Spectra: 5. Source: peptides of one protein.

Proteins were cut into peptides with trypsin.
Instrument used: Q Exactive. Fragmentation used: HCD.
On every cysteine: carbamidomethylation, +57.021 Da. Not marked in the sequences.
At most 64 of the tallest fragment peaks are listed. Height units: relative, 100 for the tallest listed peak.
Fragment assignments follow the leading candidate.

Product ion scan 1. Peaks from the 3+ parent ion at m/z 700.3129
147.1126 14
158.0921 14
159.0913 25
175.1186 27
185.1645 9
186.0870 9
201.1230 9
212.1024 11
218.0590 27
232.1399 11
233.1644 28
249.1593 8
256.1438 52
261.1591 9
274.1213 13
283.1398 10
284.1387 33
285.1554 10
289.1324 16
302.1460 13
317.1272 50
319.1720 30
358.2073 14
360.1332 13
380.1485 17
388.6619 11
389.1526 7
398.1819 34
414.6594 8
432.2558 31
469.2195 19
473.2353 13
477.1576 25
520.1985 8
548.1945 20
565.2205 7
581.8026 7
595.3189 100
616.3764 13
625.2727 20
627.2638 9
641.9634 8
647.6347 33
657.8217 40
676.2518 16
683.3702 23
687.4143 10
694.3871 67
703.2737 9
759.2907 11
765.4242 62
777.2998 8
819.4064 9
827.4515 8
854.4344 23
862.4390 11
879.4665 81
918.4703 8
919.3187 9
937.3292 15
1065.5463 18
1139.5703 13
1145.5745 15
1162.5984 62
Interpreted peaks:
mz,ion
175.12,y(1) +R
232.14,y(2) +G
319.17,y(3) +S
432.26,y(4) +I
595.32,y(5) +Y
694.39,y(6) +V
765.42,y(7) +A
879.47,y(8) +N
1065.55,y(9) +W
1162.60,y(10) +P
581.80,y(10)^2+
218.06,b(2) +CG
317.13,b(3) +V
477.16,b(4) +C
548.19,b(5) +A
676.25,b(6) +Q
777.30,b(7) +T
937.33,b(8) +C
158.09,y(1)-NH3
302.15,y(3)-NH3
862.44,y(8)-NH3
1145.57,y(10)-NH3
759.29,b(7)-H2O
919.32,b(8)-H2O
289.13,a(3)
520.20,a(5)
186.09,int. NA
201.12,int. IS
256.14,int. PW-CO
284.14,int. PW
285.16,int. NAV
360.13,int. CAQ
398.18,int. PWN
469.22,int. PWNA
159.09,imm W
Candidate: CGVCAQTCPWNAVYISGR
P(correct): 0.99
Next best: nothing close

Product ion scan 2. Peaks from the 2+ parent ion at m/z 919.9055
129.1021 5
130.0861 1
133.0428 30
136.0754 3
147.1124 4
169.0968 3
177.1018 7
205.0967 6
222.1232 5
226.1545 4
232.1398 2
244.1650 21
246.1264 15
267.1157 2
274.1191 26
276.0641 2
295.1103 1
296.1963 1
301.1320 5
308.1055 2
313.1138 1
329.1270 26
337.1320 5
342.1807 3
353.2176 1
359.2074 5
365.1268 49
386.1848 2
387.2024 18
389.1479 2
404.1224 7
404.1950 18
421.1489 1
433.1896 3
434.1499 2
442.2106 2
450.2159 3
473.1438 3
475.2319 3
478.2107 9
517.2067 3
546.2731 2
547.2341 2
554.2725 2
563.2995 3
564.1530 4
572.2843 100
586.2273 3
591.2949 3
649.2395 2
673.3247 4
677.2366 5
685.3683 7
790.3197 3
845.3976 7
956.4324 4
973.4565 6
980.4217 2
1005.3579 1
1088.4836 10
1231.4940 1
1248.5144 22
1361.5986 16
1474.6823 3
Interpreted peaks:
mz,ion
147.11,y(1) +K
244.17,y(2) +P
404.20,y(3) +C
475.23,y(4) +A
572.28,y(5) +P
685.37,y(6) +I
845.40,y(7) +C
973.46,y(8) +Q
1088.48,y(9) +D
1248.51,y(10) +C
1361.60,y(11) +L
1474.68,y(12) +I
205.10,b(2) +GF
365.13,b(3) +C
478.21,b(4) +I
591.29,b(5) +L
129.10,y(1)-H2O
130.09,y(1)-NH3
226.15,y(2)-H2O
386.18,y(3)-H2O
956.43,y(8)-NH3
1231.49,y(10)-NH3
177.10,a(2)
337.13,a(3)
450.22,a(4)
563.30,a(5)
169.10,int. PA
246.13,int. CI-CO
274.12,int. CI
276.06,int. CD
308.11,int. FC
329.13,int. PAC
387.20,int. CIL
389.15,int. LCD
404.12,int. CDQ
442.21,int. CIPA
517.21,int. LCDQ
547.23,int. CILC
564.15,int. CDQC
133.04,imm C(cam)
Candidate: GFCILCDQCIPACPK
P(correct): 0.99
Next best: nothing close

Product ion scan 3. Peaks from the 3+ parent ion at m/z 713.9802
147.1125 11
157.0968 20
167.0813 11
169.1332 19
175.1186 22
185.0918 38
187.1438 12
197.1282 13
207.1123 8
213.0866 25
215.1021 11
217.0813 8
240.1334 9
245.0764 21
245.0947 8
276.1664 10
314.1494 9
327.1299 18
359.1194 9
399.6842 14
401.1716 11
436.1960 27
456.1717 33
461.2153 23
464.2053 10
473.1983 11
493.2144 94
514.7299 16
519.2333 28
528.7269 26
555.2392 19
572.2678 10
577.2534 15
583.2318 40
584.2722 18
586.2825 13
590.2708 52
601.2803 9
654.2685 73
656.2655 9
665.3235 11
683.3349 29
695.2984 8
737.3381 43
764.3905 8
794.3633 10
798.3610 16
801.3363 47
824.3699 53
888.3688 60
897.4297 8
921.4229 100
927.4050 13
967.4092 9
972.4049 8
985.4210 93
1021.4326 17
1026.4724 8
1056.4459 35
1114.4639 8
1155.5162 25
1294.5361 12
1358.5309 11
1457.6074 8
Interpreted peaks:
mz,ion
175.12,y(1) +R
276.17,y(2) +T
436.20,y(3) +C
583.23,y(4) +M(ox)
654.27,y(5) +A
801.34,y(6) +F
401.17,y(6)^2+
888.37,y(7) +S
985.42,y(8) +P
493.21,y(8)^2+
1114.46,y(9) +E
1358.53,y(11) +DE
1457.61,y(12) +V
972.40,y(16)^2+
197.13,b(2) +VP
555.24,b(5) +DNE
683.33,b(6) +K
897.43,b(8) +VD
1026.47,b(9) +E
1155.52,b(10) +E
519.23,y(4)-CH4SO
590.27,y(5)-CH4SO
737.34,y(6)-CH4SO
824.37,y(7)-CH4SO
921.42,y(8)-CH4SO
967.41,y(8)-H2O
461.22,y(8)-CH4SO^2+
1294.54,y(11)-CH4SO
665.32,b(6)-H2O
764.39,b(7)-H2O
169.13,a(2)
157.10,int. PS-CO
167.08,int. PS-H2O
185.09,int. PS
213.09,int. PD
215.10,int. VD
217.08,int. DE-CO
245.08,int. DE
327.13,int. PDN
359.12,int. DNE
456.17,int. PDNE
Candidate: VPDNEKVDEEPSFAM(ox)CTR
P(correct): 0.99
Next best: nothing close

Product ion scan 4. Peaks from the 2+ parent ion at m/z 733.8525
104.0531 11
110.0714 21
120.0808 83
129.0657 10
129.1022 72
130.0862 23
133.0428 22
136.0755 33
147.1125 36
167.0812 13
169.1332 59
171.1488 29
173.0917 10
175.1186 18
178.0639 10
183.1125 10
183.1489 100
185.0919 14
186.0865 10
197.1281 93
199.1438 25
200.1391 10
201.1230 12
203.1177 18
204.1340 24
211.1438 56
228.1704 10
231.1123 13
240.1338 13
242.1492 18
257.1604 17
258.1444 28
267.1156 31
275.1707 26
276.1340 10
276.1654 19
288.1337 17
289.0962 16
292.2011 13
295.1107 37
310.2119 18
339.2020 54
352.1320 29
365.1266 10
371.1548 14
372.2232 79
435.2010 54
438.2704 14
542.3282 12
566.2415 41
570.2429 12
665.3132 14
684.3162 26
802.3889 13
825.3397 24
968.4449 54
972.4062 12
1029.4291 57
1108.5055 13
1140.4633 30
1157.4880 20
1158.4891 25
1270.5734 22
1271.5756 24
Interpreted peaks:
mz,ion
147.11,y(1) +K
275.17,y(2) +Q
435.20,y(3) +C
566.24,y(4) +M
665.31,y(5) +V
825.34,y(6) +C
972.41,y(7) +F
1029.43,y(8) +G
1157.49,y(9) +Q
1270.57,y(10) +L
684.32,y(11)^2+ +P
197.13,b(2) +VP
310.21,b(3) +L
438.27,b(4) +Q
802.39,b(7) +GFC
129.10,y(1)-H2O
130.09,y(1)-NH3
257.16,y(2)-H2O
258.14,y(2)-NH3
1140.46,y(9)-NH3
292.20,b(3)-H2O
169.13,a(2)
183.15,int. PL-CO
186.09,int. QG
211.14,int. PL
242.15,int. LQ
289.10,int. CQ
339.20,int. PLQ
365.13,int. GFC
104.05,imm M
120.08,imm F
133.04,imm C(cam)
1158.49,y(9) M+1
1271.58,y(10) M+1
Candidate: VPLQGFCVMCQK
P(correct): 0.99
Next best: nothing close

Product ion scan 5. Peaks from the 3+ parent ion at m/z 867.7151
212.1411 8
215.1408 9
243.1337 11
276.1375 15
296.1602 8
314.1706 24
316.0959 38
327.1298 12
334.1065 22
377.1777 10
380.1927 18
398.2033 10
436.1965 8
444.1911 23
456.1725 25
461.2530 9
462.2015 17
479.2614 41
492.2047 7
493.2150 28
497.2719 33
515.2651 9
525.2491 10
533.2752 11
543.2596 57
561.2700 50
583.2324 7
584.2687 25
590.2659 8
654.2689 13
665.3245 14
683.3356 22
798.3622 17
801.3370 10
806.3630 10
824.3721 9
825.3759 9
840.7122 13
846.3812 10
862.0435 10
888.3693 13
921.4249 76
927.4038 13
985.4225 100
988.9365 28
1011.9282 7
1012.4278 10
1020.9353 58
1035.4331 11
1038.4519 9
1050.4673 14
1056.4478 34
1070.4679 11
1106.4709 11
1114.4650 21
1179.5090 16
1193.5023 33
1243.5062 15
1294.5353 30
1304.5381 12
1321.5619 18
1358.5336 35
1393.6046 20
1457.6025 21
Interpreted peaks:
mz,ion
436.20,y(3) +CTR
583.23,y(4) +M(ox)
654.27,y(5) +A
801.34,y(6) +F
888.37,y(7) +S
985.42,y(8) +P
493.22,y(8)^2+
1114.47,y(9) +E
1243.51,y(10) +E
1358.53,y(11) +D
1457.60,y(12) +V
1020.94,y(17)^2+
1070.47,y(18)^2+ +V
334.11,b(3) +EGM(ox)
462.20,b(4) +K
561.27,b(5) +V
824.37,y(7)-CH4SO
921.42,y(8)-CH4SO
1050.47,y(9)-CH4SO
1179.51,y(10)-CH4SO
1294.54,y(11)-CH4SO
1393.60,y(12)-CH4SO
988.94,y(17)-CH4SO^2+
1011.93,y(17)-H2O^2+
1012.43,y(17)-NH3^2+
316.10,b(3)-H2O
398.20,b(4)-CH4SO
497.27,b(5)-CH4SO
543.26,b(5)-H2O
533.28,a(5)
846.38,prec-CH4SO^3+
862.04,prec-NH3^3+
276.14,int. M(ox)K
327.13,int. PDN
456.17,int. PDNE
584.27,int. PDNEK
683.34,int. PDNEKV
Candidate: EGM(ox)KVPDNEKVDEEPSFAM(ox)CTR
P(correct): 0.99
Next best: nothing close

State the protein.
Polyferredoxin protein MvhB (mvhB, Q50784, Methanothermobacter thermautotrophicus).

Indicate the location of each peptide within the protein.
VPLQGFCVMCQK (101-112), CGVCAQTCPWNAVYISGR (180-197), EGMKVPDNEKVDEEPSFAMCTR (306-327), VPDNEKVDEEPSFAMCTR (310-327), GFCILCDQCIPACPK (392-406).

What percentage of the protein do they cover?
Coverage = 67/412 residues = 16%.